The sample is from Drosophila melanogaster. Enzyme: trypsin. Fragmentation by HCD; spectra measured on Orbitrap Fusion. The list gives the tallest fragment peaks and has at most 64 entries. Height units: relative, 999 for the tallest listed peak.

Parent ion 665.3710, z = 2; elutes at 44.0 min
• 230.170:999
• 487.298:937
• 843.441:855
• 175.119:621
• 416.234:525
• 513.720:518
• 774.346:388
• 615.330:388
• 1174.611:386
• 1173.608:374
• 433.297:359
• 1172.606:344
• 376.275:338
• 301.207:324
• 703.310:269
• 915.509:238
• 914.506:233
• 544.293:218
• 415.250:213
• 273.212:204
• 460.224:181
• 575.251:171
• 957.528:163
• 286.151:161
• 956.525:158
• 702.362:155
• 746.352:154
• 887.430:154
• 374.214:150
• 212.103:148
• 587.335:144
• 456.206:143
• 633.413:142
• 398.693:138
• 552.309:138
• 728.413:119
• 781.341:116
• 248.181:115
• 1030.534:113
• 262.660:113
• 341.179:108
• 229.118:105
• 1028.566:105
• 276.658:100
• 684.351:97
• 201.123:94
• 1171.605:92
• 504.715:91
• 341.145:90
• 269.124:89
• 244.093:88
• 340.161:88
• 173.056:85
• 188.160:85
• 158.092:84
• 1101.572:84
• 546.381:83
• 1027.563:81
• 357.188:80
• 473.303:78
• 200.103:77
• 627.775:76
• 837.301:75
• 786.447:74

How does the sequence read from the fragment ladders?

Precursor: m/z 665.3710; charge: 2+; neutral mass: 1328.727 Da.

We read the y series from the C-terminus, starting from water plus a proton (19.018):
y1 175.119: +156.101 = R
y3 374.214: +199.095 = a mass that would fit A + Q
y4 487.298: +113.084 = L/I
y 786.447: +299.149 = a mass that would fit L/I + W
y 914.506: +128.059 = Q
Remainder from the last y ion to MH+: 415.23 = a mass that would fit W, or A + D, or E + G, after taking off the terminal +229.16

b series | from N-terminus | start H+ (1.007):
b1 301.207: +300.200 = A with the terminal +229.16
b2 416.234: +115.027 = D
b3 544.293: +128.059 = Q
b4 615.330: +71.037 = A
b5 728.413: +113.083 = L/I
b6 843.441: +115.028 = D
b7 956.525: +113.084 = L/I
b8 1027.563: +71.038 = A
What remains between the final b ion and the whole peptide (MH+, less water)? 284.16 = a mass that would fit Q + R

Joining the ladders at b 1027.563 and y 175.119: 128.06 = Q

The peptide matched here is (tmt)-ADQALDLAQR; its mass is calculated as 1328.725 Da. The steps do not tell L from I, so the letters chosen there are not shown by the ladders.

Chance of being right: 99%
Annotation:
158.09: y1-NH3
175.12: y1
230.17: cleaved tag
273.21: a1
286.15: y2-NH3
301.21: b1
357.19: y3-NH3
374.21: y3
416.23: b2
487.30: y4
544.29: b3
587.34: a4
615.33: b4
728.41: b5
786.45: y7
843.44: b6
914.51: y8
915.51: y8+i
956.53: b7
957.53: b7+i
1027.56: b8
1028.57: b8+i